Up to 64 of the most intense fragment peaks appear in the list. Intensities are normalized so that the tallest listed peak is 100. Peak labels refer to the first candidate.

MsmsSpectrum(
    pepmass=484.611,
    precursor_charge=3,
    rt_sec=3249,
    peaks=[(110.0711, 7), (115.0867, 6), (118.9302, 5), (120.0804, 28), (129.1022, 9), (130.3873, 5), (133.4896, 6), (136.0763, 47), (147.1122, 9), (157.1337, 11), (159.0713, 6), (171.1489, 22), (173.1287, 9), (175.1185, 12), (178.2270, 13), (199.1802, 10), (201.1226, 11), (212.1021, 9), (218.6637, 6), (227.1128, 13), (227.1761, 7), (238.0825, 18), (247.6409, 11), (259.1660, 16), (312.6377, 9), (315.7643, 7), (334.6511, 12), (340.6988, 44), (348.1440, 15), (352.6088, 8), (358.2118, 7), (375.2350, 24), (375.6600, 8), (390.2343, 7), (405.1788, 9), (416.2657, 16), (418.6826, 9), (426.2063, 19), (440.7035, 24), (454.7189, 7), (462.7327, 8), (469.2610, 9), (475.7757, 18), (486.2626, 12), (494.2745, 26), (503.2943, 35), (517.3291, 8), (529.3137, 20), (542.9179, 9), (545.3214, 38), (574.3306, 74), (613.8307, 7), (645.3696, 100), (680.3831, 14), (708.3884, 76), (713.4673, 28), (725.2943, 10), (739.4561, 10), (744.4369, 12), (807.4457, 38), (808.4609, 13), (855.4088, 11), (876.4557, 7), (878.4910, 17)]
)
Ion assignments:
175.1185  y1
375.2350  y3
503.2943  y4
574.3306  y5
645.3696  y6
744.4369  y7
545.3214  b4
708.3884  b5
807.4457  b6
878.4910  b7
358.2118  y3-NH3
486.2626  y4-NH3
517.3291  a4
173.1287  int SI-CO
201.1226  int SI
120.0804  immonium F
136.0763  immonium Y
Sequence: LRQFYVAAQSIR
Estimated confidence: 0.99
Matched intensity: 49%; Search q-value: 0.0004; Residues whose order the peaks leave open: L1-F4, S10-I11

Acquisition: For digestion, trypsin was used. Instrument used: Orbitrap Fusion Lumos. Fragmentation used: HCD.